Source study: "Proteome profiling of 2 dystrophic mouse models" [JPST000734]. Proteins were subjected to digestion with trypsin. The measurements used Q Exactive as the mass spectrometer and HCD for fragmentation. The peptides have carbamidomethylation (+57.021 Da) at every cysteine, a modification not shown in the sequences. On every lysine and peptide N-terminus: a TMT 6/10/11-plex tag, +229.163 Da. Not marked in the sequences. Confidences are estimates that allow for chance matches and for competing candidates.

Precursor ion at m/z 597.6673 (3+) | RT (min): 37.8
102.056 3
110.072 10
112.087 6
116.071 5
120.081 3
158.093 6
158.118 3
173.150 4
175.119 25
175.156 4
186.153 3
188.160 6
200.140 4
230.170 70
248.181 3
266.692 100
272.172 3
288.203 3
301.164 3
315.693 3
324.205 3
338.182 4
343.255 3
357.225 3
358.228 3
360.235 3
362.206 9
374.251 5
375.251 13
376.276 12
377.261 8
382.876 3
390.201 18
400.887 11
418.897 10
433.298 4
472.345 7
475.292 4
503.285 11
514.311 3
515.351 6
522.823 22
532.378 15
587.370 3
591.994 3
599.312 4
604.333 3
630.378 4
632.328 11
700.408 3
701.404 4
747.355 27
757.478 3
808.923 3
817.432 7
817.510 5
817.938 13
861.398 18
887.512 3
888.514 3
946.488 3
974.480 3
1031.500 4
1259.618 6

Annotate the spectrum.
175.119 is y1 +R; 532.378 is y2 +K; 266.692 is y2++; 324.205 is y3++ +D; 817.510 is y5 +GI; 522.823 is y7++ +NL; 701.404 is y10++ +LED; 390.201 is b1 +C; 503.285 is b2 +L; 632.328 is b3 +E; 747.355 is b4 +D; 861.398 is b5 +N; 974.480 is b6 +L; 1031.500 is b7 +G; 1259.618 is b9 +ID; 158.093 is y1-NH3; 515.351 is y2-NH3; 630.378 is y3-NH3; 315.693 is y3-NH3++; 514.311 is y7-NH3++; 362.206 is a1; 475.292 is a2; 604.333 is a3; 946.488 is a6; 591.994 is prec-NH3+++; 102.056 is imm. E; 112.087 is imm. R-NH3; 230.170 is tag ion

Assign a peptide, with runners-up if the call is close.
CLEDNLGIDKR
Assignment confidence: confident
Next best: none found

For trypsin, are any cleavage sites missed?
The number of missed sites is 1: after K10.